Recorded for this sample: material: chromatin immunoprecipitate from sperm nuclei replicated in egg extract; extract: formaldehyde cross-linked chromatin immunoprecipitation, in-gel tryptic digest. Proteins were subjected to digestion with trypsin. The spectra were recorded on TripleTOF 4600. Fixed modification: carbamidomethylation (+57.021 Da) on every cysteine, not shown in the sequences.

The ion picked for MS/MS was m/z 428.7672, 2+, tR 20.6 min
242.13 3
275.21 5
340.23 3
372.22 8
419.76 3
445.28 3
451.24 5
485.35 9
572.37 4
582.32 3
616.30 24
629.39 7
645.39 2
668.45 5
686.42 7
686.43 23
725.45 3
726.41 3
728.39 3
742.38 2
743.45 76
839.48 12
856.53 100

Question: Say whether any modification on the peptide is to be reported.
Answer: No, none to report.

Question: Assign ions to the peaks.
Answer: 275.21: y2 +KK, 485.35: y4 +PI, 572.37: y5 +S, 629.39: y6 +G, 686.42: y7 +G, 743.45: y8 +G, 372.22: y8²⁺, 582.32: b7, 726.41: y8-NH3, 451.24: b6-H2O, 419.76: precursor-H2O²⁺

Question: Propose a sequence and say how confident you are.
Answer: IGGGSPIKK, firm

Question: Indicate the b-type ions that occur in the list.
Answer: b7.

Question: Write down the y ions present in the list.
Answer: y2, y4, y5, y6, y7 and y8.

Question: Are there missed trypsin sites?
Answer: 1; cleavage was missed after K8.